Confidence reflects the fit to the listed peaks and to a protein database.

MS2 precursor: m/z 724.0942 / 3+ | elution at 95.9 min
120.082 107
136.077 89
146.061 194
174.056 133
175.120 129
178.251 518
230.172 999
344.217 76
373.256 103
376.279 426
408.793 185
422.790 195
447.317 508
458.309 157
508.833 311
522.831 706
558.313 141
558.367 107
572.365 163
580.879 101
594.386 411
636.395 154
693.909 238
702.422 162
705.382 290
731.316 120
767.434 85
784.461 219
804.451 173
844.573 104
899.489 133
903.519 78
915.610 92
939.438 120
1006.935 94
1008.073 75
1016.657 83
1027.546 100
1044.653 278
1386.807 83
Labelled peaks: 376.28 y_1 +K(+229.16), 447.32 y_2 +A, 594.39 y_3 +F, 784.46 y_4 +W(+3.99), 899.49 y_5 +D, 1027.55 y_6 +Q, 373.26 b_3++ +(+229.16)-GK(+229.16)T, 844.57 b_4 +V, 422.79 b_4++, 915.61 b_5 +A, 458.31 b_5++, 1044.65 b_6 +E, 522.83 b_6++, 572.37 b_7++ +V, 636.40 b_8++ +Q, 1386.81 b_9 +D, 693.91 b_9++, 767.43 y_4-NH3, 1016.66 a_6, 120.08 imm(F), 230.17 tag ion
First choice: (+229.16)-GK(+229.16)TVAEVQDW(+3.99)FAK(+229.16)
Probability correct: 0.90
Lower-ranked matches: none
Chemical formula: C91[13C]12H163N20[15N]3O27
Calculated mass: 2169.2402 Da
Error: +9.5 ppm
Matched intensity: 63%
Bonds covered: 10 of 12
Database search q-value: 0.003
Source protein: Peptidoglycan-binding LysM (Dhaf_2242, B8FSR2)
Residues: 253-265
Residues whose order the peaks leave open: G1-T3

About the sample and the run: Taxonomy: Desulfitobacterium hafniense DCB-2. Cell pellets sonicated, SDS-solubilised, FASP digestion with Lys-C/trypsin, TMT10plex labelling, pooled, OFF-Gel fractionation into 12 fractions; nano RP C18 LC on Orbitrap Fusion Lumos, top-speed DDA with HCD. Recorded for this sample: strain: DCB-2; material: cells; extract: OFF-Gel peptide fraction; fraction: 07. Peptides were produced with trypsin as the protease. Mass spectrometer Orbitrap Fusion Lumos, fragmentation HCD.